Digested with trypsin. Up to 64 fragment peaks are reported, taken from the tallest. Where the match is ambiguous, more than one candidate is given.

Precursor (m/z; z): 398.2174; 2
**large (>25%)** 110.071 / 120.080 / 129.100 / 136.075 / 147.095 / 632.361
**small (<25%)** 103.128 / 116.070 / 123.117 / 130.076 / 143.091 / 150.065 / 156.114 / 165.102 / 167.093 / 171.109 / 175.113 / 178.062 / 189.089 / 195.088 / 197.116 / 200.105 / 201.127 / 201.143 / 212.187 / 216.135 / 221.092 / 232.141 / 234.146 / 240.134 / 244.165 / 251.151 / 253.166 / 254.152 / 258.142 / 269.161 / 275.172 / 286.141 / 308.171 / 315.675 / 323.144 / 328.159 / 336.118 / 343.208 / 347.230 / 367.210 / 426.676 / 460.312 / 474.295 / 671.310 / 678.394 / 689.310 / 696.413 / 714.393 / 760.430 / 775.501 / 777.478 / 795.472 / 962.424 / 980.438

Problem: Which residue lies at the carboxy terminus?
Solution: Lysine [K].

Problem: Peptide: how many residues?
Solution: Residue count: 7.

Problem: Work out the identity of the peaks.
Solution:
m/z 234.146: y(2) +SK
m/z 347.230: y(3) +L
m/z 460.312: y(4) +L
m/z 632.361: y(6) +GD
m/z 221.092: b(2) +YG
m/z 336.118: b(3) +D
m/z 216.135: y(2)-H2O
m/z 308.171: y(6)-NH3++
m/z 286.141: internal GDL
m/z 136.075: Imm-Y

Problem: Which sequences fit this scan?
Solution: YGDLLSK
Certainty: 98%

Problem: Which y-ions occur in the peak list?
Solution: y2, y3, y4 and y6.

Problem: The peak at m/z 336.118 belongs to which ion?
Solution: Ion b(3) is the peak at m/z 336.118: the first 3 residues (YGD), charge 1+.